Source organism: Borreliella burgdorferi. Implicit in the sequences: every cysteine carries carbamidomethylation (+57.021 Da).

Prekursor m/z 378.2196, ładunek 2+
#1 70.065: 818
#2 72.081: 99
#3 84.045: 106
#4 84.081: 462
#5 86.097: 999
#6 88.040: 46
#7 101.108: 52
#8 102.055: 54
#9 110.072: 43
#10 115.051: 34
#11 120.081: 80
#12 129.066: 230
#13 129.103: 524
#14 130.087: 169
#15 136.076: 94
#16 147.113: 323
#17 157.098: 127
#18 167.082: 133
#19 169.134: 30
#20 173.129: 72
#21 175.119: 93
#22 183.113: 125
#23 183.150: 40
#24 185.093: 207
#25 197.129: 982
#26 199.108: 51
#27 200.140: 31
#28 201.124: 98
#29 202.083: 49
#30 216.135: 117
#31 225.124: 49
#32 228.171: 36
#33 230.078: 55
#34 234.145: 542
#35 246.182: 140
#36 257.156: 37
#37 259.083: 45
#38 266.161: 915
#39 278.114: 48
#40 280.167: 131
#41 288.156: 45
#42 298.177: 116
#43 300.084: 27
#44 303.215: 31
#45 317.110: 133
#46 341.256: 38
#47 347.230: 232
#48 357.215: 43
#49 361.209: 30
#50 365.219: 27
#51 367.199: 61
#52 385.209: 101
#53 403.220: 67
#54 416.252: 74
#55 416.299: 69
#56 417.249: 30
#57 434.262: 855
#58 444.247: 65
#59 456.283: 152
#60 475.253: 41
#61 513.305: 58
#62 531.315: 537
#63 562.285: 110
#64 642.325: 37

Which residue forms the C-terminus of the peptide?
That is lysine (K).

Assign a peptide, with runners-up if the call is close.
[-18.0106]-EIPSLSK (secure)

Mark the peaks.
147.113 (y1), 234.145 (y2), 347.230 (y3), 434.262 (y4), 531.315 (y5), 266.161 (y5++), 225.124 (b2), 129.103 (y1-H2O), 130.087 (y1-NH3), 216.135 (y2-H2O), 416.252 (y4-H2O), 513.305 (y5-H2O), 257.156 (y5-H2O++), 84.045 (a1), 197.129 (a2), 157.098 (int(PS-CO)), 167.082 (int(PS-H2O)), 173.129 (int(SL-CO)), 183.113 (int(SL-H2O)), 185.093 (int(PS)), 201.124 (int(SL)), 280.167 (int(IPS-H2O)), 288.156 (int(SLS)), 298.177 (int(IPS)), 385.209 (int(PSLS)), 70.065 (imm P), 84.081 (imm K-NH3), 86.097 (imm L/I), 101.108 (imm K), 102.055 (imm E), 417.249 (y4-H2O iso1)

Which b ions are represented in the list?
b2.